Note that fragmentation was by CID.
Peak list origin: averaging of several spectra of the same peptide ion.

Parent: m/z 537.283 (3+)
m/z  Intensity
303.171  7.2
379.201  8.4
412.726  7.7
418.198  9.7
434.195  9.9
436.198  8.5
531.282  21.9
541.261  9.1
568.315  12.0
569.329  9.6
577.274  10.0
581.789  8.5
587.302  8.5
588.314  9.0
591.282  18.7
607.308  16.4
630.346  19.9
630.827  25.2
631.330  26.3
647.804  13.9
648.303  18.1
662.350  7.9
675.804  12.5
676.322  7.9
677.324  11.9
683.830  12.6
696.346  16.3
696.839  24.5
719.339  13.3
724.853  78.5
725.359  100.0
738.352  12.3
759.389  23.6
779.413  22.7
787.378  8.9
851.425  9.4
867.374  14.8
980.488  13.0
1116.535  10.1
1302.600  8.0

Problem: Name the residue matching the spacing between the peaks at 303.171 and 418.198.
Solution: A gap of 115.027 fits aspartate (D), residue mass 115.027.

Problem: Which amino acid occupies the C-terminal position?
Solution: R, arginine.

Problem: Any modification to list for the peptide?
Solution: No, nothing to report.

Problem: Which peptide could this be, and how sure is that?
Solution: ILQHDPFEVLDQR
Certainty: near certain, 99%

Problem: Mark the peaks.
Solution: 303.171 y2 +QR, 418.198 y3 +D, 531.282 y4 +L, 630.346 y5 +V, 759.389 y6 +E, 607.308 b5, 851.425 b7 +PF, 379.201 LQH internal

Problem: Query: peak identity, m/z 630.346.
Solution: Ion: y5. m/z: 630.346. Corresponds to the last 5 residues (VLDQR), charge 1+.

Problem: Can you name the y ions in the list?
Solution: y2, y3, y4, y5 and y6.

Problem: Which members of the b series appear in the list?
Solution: b5 and b7.

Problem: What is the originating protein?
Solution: Pyruvate, phosphate dikinase 1, chloroplastic (PPDK1, P11155), residues 870 to 882 (shared; other genes: 1).